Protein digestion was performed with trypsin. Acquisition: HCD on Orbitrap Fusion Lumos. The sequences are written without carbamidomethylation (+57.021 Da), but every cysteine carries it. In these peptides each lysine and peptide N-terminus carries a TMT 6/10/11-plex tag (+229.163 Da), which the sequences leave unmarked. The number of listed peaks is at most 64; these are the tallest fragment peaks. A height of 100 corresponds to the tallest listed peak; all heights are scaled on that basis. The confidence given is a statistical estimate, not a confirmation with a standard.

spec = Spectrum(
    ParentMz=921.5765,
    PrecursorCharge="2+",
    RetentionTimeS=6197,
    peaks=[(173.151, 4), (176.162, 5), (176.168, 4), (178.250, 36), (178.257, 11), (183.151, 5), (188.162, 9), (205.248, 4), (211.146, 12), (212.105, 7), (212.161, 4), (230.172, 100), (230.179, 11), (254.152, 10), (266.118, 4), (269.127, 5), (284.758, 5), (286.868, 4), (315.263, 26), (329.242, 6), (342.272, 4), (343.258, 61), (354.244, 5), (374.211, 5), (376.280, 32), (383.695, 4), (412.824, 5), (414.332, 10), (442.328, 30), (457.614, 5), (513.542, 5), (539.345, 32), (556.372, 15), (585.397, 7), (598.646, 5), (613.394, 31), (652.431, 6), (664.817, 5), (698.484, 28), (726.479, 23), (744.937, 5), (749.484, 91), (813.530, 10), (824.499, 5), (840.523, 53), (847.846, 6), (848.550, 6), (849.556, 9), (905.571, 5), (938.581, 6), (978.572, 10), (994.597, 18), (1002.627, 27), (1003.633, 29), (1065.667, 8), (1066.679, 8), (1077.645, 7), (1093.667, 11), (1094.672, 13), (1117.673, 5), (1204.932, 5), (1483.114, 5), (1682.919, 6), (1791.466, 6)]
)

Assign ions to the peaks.
y1 at 376.280 | y2 at 539.345 | y3 at 652.431 | y4 at 749.484 | y5 at 848.550 | y6 at 905.571 | y7 at 1002.627 | b1 at 343.258 | b2 at 442.328 | b3 at 556.372 | b4 at 613.394 | b5 at 726.479 | b6 at 840.523 | b8 at 994.597 | b9 at 1093.667 | a1 at 315.263 | a2 at 414.332 | a4 at 585.397 | a5 at 698.484 | a9 at 1065.667 | int. PL-CO at 183.151 | int. PL at 211.146 | int. NP at 212.105 | int. PGV at 254.152 | int. NPG at 269.127 | int. PLY at 374.211 | cleaved tag at 230.172 | y7 isotope at 1003.633 | a9 isotope at 1066.679 | b9 isotope at 1094.672

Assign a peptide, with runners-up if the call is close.
LVNGLNPGVPLYK
ID confidence: 0.99